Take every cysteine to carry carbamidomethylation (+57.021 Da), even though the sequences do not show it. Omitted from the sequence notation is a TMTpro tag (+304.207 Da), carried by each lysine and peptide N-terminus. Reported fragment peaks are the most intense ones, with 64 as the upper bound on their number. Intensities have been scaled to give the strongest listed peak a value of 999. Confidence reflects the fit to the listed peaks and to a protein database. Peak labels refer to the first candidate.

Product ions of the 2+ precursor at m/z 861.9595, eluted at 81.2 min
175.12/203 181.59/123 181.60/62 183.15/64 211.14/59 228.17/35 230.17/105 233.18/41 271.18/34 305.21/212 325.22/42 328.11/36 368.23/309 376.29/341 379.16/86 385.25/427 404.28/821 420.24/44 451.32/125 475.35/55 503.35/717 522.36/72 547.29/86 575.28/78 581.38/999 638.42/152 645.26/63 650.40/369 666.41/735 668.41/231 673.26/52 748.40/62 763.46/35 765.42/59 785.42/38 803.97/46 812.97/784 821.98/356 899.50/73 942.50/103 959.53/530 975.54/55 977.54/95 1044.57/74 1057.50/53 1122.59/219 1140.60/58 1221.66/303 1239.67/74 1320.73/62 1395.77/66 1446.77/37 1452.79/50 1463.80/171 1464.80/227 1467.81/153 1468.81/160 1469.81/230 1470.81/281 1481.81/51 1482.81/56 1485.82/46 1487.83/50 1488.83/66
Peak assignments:
| m/z | ion |
|---|---|
| 175.12 | y1 |
| 183.15 | int. PL-CO |
| 211.14 | int. PL |
| 271.18 | y2-NH3 |
| 305.21 | intact tag |
| 368.23 | y3-NH3 |
| 376.29 | a1 |
| 385.25 | y3 |
| 404.28 | b1 |
| 475.35 | a2 |
| 503.35 | b2 |
| 581.38 | y5 |
| 638.42 | a3 |
| 650.40 | y6-H3PO4 |
| 666.41 | b3 |
| 673.26 | int. PPDS[+79.9663]PV |
| 763.46 | b4 |
| 765.42 | y7-H3PO4 |
| 812.97 | parent-H3PO4^2 |
| 959.53 | y9-H3PO4 |
| 975.54 | b6 |
| 1044.57 | b7-H3PO4 |
| 1057.50 | y9 |
| 1122.59 | y10-H3PO4 |
| 1221.66 | y11-H3PO4 |
Peptide matches:
1. VVYPPDS[+79.9663]PVPLR 0.99
PTMs: phosphorylation on S7
Formula: C71[13C]7H125N16[15N]2O23P
Matched intensity: 67%
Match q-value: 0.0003
Protein match: Paxillin (Pxn, A0A1D5RMM8)
Organism: Mus musculus
Precursor neutral mass: 1721.904 Da
Order not shown by the fragments: P5-D6, P8-V9, P10-L11

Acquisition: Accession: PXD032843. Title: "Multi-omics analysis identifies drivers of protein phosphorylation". This sample is of Mus musculus origin. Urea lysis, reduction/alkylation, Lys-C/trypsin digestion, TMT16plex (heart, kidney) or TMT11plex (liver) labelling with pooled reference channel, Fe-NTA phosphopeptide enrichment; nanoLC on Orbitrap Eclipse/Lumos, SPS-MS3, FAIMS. Conditions of this sample: strain: Collaborative Cross strains (mixed in multiplex); material: heart; treatment: fasted 6 hours; extract: Fe-NTA phosphopeptide enrichment; multiplexed samples: male and female mice of 58 Collaborative Cross strains plus pooled reference. The proteins were cleaved with trypsin. Precursor fragmentation: HCD.